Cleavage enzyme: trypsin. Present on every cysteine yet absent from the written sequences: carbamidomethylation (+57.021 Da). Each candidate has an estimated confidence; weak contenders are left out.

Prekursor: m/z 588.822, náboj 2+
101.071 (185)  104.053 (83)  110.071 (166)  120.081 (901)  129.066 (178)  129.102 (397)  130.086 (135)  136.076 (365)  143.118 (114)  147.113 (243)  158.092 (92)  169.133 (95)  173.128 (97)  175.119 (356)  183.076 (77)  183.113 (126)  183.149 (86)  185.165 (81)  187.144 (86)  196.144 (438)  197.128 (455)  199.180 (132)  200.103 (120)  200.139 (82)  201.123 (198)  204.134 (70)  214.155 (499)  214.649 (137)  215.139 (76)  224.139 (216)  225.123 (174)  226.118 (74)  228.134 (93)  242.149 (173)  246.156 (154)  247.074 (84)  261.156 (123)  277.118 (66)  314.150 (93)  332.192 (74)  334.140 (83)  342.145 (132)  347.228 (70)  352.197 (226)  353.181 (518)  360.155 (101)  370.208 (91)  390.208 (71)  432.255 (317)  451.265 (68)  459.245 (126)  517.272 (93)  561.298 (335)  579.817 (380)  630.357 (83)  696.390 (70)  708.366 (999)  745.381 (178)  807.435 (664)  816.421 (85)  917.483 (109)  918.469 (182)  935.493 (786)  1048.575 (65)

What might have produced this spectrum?
QIQVFESVAR
Match confidence: 0.99

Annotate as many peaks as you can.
{"y1": 175.119, "y2": 246.156, "y4": 432.255, "y5": 561.298, "y6": 708.366, "y7": 807.435, "y8": 935.493, "y9": 1048.575, "b2": 242.149, "b3": 370.208, "b6": 745.381, "y1-NH3": 158.092, "y8-H2O": 917.483, "y8-NH3": 918.469, "y8-H2O^2": 459.245, "b2-H2O": 224.139, "b2-NH3": 225.123, "b3-H2O": 352.197, "b3-NH3": 353.181, "b4-H2O": 451.265, "a1": 101.071, "a2": 214.155, "precursor-H2O^2": 579.817, "int. QV-CO": 200.139, "int. QV": 228.134, "int. FE": 277.118, "Imm-F": 120.081}

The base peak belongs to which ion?
Ion y6 is the peak at m/z 708.366: the last 6 residues (FESVAR), charge 1+.